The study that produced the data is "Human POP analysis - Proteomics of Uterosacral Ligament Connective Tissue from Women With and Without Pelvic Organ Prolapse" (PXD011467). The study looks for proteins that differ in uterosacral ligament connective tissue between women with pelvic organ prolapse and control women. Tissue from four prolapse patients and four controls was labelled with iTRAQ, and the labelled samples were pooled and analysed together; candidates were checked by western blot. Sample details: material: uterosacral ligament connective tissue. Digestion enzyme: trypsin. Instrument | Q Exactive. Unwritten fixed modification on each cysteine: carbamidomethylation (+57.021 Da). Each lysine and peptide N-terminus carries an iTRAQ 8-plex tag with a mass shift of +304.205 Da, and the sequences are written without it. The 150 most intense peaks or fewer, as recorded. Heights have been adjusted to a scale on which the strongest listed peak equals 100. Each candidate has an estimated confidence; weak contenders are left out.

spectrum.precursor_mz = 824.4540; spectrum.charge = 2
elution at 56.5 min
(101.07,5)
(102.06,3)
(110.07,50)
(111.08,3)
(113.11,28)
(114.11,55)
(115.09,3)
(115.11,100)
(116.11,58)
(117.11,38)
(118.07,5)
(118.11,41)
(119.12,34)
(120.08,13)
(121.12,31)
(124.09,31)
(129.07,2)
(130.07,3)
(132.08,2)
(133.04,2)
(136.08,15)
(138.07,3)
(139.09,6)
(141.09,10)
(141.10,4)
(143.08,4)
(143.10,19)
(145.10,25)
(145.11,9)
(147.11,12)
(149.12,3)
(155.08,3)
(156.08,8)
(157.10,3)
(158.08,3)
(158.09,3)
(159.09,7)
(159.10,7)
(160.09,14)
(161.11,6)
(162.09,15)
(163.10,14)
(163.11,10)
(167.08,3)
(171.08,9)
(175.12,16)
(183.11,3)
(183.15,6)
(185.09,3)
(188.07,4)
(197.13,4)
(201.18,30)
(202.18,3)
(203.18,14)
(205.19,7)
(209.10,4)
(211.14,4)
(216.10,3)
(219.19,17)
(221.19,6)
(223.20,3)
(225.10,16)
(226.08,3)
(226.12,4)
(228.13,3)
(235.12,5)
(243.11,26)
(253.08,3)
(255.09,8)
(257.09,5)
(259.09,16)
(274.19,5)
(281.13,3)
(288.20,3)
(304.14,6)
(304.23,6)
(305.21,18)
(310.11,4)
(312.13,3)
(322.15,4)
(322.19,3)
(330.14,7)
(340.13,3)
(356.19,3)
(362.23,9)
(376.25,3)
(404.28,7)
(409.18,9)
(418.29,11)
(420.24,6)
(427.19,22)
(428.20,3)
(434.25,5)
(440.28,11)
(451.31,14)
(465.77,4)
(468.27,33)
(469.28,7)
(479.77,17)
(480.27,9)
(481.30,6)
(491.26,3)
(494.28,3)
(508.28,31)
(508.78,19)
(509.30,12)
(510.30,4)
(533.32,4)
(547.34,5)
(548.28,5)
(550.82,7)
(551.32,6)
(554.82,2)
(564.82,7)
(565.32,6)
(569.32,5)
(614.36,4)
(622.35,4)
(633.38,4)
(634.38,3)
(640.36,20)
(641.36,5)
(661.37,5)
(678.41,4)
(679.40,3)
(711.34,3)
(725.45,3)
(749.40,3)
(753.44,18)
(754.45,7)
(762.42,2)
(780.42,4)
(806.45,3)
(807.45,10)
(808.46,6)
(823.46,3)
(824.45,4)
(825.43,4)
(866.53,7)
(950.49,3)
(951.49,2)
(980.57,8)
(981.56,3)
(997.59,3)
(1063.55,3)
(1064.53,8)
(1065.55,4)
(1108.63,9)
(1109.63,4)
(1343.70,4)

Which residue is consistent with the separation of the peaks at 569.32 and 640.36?
A gap of 71.04 fits alanine (A), residue mass 71.04.

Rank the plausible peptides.
YTAILNQIPSHS, 99%

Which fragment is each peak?
115.11 reporter ion, 116.11 reporter ion, 114.11 reporter ion, 110.07 Imm-H, 118.11 reporter ion, 117.11 reporter ion, 119.12 reporter ion, 468.27 b1, 121.12 reporter ion, 113.11 reporter ion, 243.11 y2, 427.19 y4, 640.36 b3, 753.44 b4, 225.10 y2-H2O, 136.08 Imm-Y, 440.28 a1, 1108.63 b7, 409.18 y4-H2O, 980.57 b6, 866.53 b5, 330.14 y3, 469.28 int(ILNQ), 754.45 b4 iso1, 304.14 int(PSH-H2O), 551.32 b2-H2O, 641.36 b3 iso1, 101.07 Imm-Q, 569.32 b2, 622.35 b3-H2O, 824.45 precursor²⁺, 322.15 int(PSH), 1109.63 b7 iso1, 725.45 a4, 428.20 y4 iso1, 356.19 int(LNQ), 111.08 Imm-H iso1, 312.13 y3-H2O